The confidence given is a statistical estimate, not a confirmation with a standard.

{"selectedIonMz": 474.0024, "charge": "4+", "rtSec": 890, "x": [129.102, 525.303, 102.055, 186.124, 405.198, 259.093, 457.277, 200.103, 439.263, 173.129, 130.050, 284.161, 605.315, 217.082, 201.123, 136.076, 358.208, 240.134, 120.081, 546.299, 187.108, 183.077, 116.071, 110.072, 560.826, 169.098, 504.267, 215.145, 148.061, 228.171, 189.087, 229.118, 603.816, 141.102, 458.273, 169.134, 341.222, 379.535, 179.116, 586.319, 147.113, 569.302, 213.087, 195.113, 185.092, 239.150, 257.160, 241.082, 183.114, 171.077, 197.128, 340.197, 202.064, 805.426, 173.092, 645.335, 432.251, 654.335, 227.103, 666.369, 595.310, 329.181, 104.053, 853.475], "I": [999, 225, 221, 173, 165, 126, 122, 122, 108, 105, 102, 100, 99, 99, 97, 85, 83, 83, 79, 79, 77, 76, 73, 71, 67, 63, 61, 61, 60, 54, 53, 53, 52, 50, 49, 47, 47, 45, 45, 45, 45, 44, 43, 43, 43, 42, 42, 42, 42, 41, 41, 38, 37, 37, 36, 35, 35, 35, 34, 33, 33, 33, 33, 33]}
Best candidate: GKATVETDTGKTVTVKEE [confident, 99%]
Modifications: none; Error: +3.5 ppm; Bonds covered: 13 of 17; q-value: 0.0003; Stretches of unproven order: G1-K2, T9-K11, K16-E17
Labelled peaks: 102.055 [Imm-E] | 186.124 [b2] | 405.198 [y3] | 259.093 [y2-18] | 457.277 [b5] | 439.263 [b5-18] | 130.050 [y1-18] | 605.315 [y5] | 358.208 [b4] | 240.134 [b3-17] | 120.081 [b3-18^2] | 546.299 [y10^2] | 169.098 [b2-17] | 504.267 [y4] | 148.061 [y1] | 603.816 [y11^2] | 586.319 [b6] | 239.150 [b3-18] | 257.160 [b3] | 340.197 [b4-18] | 805.426 [y7] | 645.335 [y12-18^2] | 654.335 [y12^2] | 595.310 [b12^2]

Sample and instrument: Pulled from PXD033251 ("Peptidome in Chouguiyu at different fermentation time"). The sample under study is from Siniperca chuatsi. Sample details: material: fermented fish (Chouguiyu); treatment: spontaneous fermentation; time: 8 days fermentation; extract: peptide extract (0.01 M HCl, ethanol deproteinised). No protease step here; the peptides were measured undigested. The peptide ions were fragmented by HCD; the mass spectrometer was Q Exactive HF.